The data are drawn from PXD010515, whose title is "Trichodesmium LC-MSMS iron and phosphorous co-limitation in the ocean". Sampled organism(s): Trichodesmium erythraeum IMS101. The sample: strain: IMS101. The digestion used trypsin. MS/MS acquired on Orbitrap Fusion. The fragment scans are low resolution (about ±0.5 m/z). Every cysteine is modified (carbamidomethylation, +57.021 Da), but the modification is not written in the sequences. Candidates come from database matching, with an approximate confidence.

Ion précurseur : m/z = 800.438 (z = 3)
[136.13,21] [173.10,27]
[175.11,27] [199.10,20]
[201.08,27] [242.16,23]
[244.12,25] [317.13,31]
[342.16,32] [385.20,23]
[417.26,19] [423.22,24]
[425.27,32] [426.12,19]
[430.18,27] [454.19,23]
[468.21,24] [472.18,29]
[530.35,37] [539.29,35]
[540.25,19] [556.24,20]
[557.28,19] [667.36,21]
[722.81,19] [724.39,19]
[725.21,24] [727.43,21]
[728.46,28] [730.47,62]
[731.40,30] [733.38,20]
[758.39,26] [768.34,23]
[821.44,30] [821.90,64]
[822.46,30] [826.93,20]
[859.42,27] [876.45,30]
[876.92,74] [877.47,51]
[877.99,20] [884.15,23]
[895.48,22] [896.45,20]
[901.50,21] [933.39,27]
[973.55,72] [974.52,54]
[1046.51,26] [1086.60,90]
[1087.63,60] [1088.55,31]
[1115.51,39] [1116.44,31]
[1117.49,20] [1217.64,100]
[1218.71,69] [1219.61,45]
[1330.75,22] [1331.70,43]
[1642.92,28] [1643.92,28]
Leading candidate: LSDNSIQPTLLMLNESIINKR
How sure: 99%
Elemental formula: C103H179N29O34S; Calculated monoisotopic mass: 2398.2890 Da; Intensity explained: 41%; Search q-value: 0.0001; Protein's organism: Trichodesmium erythraeum
Peak identities: 1217.64 is y10+; 1086.60 is y9+; 973.55 is y8+; 1218.71 is y10+ 13C; 821.90 is y14++; 730.47 is y6+; 1087.63 is y9+ 13C; 974.52 is y8+ 13C; 530.35 is y4+; 731.40 is y6+ 13C; 201.08 is b2+; 175.11 is y1+; 859.42 is y7+; 430.18 is b4+; 173.10 is a2+; 758.39 is b7+; 1330.75 is y11+; 722.81 is y12++; 417.26 is y3+